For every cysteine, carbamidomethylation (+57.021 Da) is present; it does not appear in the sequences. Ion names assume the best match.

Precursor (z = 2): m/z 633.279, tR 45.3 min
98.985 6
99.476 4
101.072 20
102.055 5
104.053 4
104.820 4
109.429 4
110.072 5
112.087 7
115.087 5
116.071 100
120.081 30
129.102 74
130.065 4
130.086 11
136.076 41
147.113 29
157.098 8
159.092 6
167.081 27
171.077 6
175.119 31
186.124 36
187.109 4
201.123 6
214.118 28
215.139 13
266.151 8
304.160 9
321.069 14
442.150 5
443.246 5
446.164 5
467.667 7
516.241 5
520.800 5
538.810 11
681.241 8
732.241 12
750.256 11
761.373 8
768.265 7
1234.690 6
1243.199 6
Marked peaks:
y1	116.071
y2	215.139
b2	321.069
b6	681.241
b7	768.265
b7-18	750.256
Rank 1: CCSTTASPSVVP (fairly high)
Mods: only the fixed ones | Elemental formula: C50H84N14O20S2 | Monoisotopic mass: 1264.5428 Da | Share of listed intensity explained: 24% | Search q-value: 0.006 | Measured neutral mass: 1264.543 Da | Stretches of unproven order: S3-A6, P8-V10

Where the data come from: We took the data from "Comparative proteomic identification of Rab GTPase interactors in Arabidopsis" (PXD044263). Sample from Arabidopsis thaliana. The sample: strain: Col-0; material: roots; treatment: naphthyl acetic acid; dose: 5 µM; time: 3 days after treatment (17 days growth); medium: 0.3x Murashige and Skoog, 1% sucrose, liquid; extract: anti-GFP co-immunoprecipitation of crosslinked microsomes. The sample was digested using trypsin. Acquired on Q Exactive.